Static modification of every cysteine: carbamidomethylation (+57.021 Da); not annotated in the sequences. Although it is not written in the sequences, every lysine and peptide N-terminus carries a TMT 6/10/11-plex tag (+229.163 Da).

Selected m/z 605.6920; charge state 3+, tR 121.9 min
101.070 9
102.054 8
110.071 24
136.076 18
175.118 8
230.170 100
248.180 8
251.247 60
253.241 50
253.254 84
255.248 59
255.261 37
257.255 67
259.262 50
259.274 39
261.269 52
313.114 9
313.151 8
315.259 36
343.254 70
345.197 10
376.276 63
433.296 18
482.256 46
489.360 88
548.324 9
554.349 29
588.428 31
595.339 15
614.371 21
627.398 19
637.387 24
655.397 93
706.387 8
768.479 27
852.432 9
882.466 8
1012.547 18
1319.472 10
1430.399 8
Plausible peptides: {"IPGGTIEDSQVLK": "99%"}
Mods: only the fixed ones
Formula: C75[13C]8H141N17[15N]2O25
Calculated mass: 1814.0555 Da
Mass error: -0.7 ppm
Bonds covered: 8 of 12
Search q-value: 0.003
Protein: T-complex protein 1 subunit gamma (MGAL_10B045518, A0A8B6E7D7)
Matched peaks: immonium Q 101.07, immonium E 102.05, intact tag 230.17, int. PGGT 313.15, a1 315.26, b1 343.25, y1 376.28, y2 489.36, b4 554.35, y3 588.43, a5 627.40, b5-18 637.39, b5 655.40, b6 768.48, b8 1012.55

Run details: The specimen is from Mytilus galloprovincialis. Conditions of this sample: material: oocytes; multiplexed conditions: seawater control, DMSO 1.5 M, ethylene glycol 1.5 M, each cryoprotectant with flash freezing or monitored slow freezing; fraction: 5. The protein sample was treated with trypsin for digestion. Acquisition instrument: LTQ Orbitrap Elite.